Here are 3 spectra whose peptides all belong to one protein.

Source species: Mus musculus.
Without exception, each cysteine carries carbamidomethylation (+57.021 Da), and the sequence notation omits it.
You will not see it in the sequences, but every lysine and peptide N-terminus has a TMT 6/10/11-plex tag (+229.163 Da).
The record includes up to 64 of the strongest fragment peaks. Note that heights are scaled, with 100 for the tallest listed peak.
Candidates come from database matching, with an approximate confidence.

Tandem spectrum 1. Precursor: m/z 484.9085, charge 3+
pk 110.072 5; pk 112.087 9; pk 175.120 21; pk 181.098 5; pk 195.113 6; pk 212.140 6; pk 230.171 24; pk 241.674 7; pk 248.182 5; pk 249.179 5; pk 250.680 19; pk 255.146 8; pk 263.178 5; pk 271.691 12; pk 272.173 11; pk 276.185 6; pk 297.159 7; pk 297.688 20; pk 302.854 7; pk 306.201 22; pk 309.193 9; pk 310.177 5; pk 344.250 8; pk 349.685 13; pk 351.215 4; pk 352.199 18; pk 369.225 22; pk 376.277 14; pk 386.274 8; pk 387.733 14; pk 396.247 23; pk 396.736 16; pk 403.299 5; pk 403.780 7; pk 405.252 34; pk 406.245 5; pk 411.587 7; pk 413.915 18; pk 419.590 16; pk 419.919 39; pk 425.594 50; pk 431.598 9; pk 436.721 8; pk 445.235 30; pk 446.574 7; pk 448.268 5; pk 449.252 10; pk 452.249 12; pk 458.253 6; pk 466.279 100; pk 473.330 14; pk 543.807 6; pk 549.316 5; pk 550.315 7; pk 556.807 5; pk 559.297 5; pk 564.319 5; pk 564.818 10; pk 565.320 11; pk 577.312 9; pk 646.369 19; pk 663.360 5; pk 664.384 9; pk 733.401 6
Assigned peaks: 175.120 (y1 +R); 272.173 (y2 +P); 369.225 (y3 +P); 466.279 (y4 +P); 386.274 (b1 +R); 271.691 (b2^2 +R); 255.146 (y2-NH3); 351.215 (y3-H2O); 352.199 (y3-NH3); 448.268 (y4-H2O); 449.252 (y4-NH3); 549.316 (y5-H3PO4); 646.369 (y6-H3PO4); 263.178 (b2-NH3^2); 306.201 (b3-H3PO4^2); 445.235 (b5-H3PO4^2); 452.249 (prec-H3PO4^3); 112.087 (imm R-NH3); 230.171 (tag ion)
What it could be:
1. RRS[Phospho]PT[Phospho]PPPR [near certain, 99%]

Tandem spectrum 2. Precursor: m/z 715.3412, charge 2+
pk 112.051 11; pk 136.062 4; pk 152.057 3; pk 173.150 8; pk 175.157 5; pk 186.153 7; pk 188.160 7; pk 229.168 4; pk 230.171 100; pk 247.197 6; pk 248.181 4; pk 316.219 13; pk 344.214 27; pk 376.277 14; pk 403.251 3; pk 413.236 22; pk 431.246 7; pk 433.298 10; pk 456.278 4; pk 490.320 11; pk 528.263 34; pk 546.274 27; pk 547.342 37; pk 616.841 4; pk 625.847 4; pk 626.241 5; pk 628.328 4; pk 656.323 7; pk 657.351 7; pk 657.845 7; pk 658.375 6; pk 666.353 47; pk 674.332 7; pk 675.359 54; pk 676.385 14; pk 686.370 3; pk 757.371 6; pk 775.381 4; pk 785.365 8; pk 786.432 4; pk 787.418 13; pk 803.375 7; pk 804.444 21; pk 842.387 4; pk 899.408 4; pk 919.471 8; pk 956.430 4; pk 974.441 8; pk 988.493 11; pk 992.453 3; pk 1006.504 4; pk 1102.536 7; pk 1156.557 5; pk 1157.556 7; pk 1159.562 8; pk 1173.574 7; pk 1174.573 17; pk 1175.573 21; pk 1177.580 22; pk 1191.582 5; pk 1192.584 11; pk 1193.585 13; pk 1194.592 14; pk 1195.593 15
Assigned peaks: 376.277 (y1 +K); 433.298 (y2 +G); 490.320 (y3 +G); 547.342 (y4 +G); 676.385 (y5 +E); 804.444 (y6 +Q); 919.471 (y7 +D); 344.214 (b1 +N); 626.241 (b3 +S[Phospho]D); 658.375 (y5-H2O); 786.432 (y6-H2O); 787.418 (y6-NH3); 988.493 (y8-H3PO4); 413.236 (b2-H3PO4); 528.263 (b3-H3PO4); 656.323 (b4-H3PO4); 785.365 (b5-H3PO4); 842.387 (b6-H3PO4); 899.408 (b7-H3PO4); 956.430 (b8-H3PO4); 316.219 (a1); 666.353 (prec-H3PO4^2); 230.171 (tag ion)
What it could be:
1. NS[Phospho]DQEGGGK [near certain, 99%]

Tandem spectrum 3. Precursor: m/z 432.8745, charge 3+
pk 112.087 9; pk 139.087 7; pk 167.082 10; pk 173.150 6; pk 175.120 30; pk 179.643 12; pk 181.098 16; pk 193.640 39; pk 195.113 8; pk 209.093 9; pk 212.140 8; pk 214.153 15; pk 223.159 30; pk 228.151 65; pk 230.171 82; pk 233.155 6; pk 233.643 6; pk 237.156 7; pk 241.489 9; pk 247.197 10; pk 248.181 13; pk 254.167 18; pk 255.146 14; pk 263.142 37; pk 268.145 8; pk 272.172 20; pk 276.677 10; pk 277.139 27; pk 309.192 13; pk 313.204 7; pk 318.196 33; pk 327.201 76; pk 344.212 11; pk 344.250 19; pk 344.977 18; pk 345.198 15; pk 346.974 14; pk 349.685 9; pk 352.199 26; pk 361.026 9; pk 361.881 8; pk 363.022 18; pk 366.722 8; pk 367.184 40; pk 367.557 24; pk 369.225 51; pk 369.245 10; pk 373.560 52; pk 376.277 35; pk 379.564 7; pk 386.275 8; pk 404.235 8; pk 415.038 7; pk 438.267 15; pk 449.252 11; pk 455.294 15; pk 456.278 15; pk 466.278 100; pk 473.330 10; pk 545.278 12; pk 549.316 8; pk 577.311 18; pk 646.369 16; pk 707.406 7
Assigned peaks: 175.120 (y1 +R); 272.172 (y2 +P); 369.225 (y3 +P); 466.278 (y4 +P); 233.643 (y4^2); 386.275 (b1 +R); 193.640 (b1^2); 277.139 (b2^2 +S[Phospho]); 254.167 (y2-H2O); 255.146 (y2-NH3); 352.199 (y3-NH3); 449.252 (y4-NH3); 549.316 (y5-H3PO4); 646.369 (y6-H3PO4); 455.294 (b2-H3PO4); 228.151 (b2-H3PO4^2); 276.677 (b3-H3PO4^2); 367.184 (b4-H3PO4^2); 112.087 (imm R-NH3); 230.171 (tag ion)
What it could be:
1. RS[Phospho]PT[Phospho]PPPR [near certain, 99%]

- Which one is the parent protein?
  Serine/arginine repetitive matrix protein 1 (Srrm1, Q52KI8).

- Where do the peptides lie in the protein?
  RRSPTPPPR (589-597), RSPTPPPR (590-597), NSDQEGGGK (842-850).

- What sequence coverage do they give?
  18 of 946 residues (2%).